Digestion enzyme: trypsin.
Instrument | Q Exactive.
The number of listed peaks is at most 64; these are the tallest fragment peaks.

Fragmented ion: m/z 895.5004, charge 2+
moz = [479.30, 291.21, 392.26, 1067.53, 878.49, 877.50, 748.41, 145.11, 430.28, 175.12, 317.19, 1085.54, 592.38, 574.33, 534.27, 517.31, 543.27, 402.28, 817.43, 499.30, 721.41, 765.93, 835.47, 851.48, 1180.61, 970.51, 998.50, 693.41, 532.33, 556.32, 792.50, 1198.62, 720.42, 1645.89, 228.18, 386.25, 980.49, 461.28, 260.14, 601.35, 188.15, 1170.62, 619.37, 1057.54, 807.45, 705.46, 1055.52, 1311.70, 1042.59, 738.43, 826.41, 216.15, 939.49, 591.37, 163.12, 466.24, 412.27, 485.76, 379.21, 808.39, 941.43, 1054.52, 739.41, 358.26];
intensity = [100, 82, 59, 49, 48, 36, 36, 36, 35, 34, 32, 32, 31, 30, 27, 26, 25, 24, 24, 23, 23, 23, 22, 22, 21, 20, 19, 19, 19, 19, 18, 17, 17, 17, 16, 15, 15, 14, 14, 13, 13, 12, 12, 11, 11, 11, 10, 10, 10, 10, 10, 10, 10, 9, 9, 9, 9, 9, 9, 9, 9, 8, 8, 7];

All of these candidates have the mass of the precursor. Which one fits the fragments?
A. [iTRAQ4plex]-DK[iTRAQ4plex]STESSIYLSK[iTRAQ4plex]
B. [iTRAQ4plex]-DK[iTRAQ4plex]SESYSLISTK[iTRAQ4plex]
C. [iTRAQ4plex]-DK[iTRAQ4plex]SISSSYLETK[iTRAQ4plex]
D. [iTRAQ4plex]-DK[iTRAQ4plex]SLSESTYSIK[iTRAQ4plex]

Chosen: B ([iTRAQ4plex]-DK[iTRAQ4plex]SESYSLISTK[iTRAQ4plex]).

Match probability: 0.99
Ions assigned:
145.11 cleaved tag
260.14 b1
291.21 y1
392.26 y2
461.28 y3-H2O
479.30 y3
532.33 b2
534.27 b7-H2O^2
543.27 b7^2
591.37 a3
592.38 y4
601.35 b3-H2O
619.37 b3
705.46 y5
720.42 a4
748.41 b4
765.93 y11^2
792.50 y6
817.43 b5-H2O
970.51 a6
980.49 b6-H2O
998.50 b6
1042.59 y8
1057.54 a7
1067.53 b7-H2O
1085.54 b7
1170.62 a8
1180.61 b8-H2O
1198.62 b8
1311.70 b9